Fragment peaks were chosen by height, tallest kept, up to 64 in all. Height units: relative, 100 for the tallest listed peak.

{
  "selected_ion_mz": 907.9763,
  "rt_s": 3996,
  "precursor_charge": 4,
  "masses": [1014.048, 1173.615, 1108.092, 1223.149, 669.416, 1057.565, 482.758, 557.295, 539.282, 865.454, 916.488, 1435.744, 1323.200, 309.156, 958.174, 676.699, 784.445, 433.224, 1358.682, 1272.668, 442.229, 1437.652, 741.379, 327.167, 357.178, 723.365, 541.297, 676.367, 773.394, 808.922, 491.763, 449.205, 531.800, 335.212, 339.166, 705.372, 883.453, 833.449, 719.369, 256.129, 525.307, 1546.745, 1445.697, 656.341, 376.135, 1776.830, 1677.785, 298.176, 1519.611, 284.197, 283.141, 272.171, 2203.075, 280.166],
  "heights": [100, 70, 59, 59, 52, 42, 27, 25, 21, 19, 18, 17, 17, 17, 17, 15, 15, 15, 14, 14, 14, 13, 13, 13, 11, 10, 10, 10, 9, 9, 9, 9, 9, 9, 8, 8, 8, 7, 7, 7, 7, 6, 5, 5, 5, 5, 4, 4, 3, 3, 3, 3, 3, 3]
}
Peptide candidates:
#1 TTPSATSLPQTVVMTSPVTLASQTTKTDDPQLRR, probability 0.90
Monoisotopic mass: 3627.8778 Da; Share of listed intensity explained: 72%; Backbone bonds with an ion: 13 of 33; Protein: Cyclic AMP-dependent transcription factor ATF-1 (Atf1, P81269)
Peak assignments:
256.129  int PSA
280.166  int SLP-H2O
298.176  int SLP
309.156  int PQT-H2O
327.167  int PQT
335.212  y5(2+)
357.178  int TPSA
491.763  y8-H2O(2+)
525.307  int PQTVV
557.295  int PSATSL
656.341  int PQTVVM
669.416  y5
676.367  y18(3+)
676.699  y18(3+) iso1
705.372  y19(3+)
741.379  b8-H2O
773.394  y13(2+)
784.445  y6
808.922  y14(2+)
865.454  y15(2+)
1014.048  y18(2+)
1057.565  y19(2+)
1108.092  y20(2+)
1173.615  y21(2+)
1223.149  y22(2+)
1272.668  y23(2+)
1323.200  y24(2+)
1435.744  y26(2+)

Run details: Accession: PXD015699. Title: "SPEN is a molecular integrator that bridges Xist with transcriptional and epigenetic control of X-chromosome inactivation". Sample: Mus musculus. Experimental condition: material: nuclear extract; extract: GFP-trap immunoprecipitate. The digestion used trypsin. For these measurements the instrument was Q Exactive HF-X and fragmentation was done by HCD.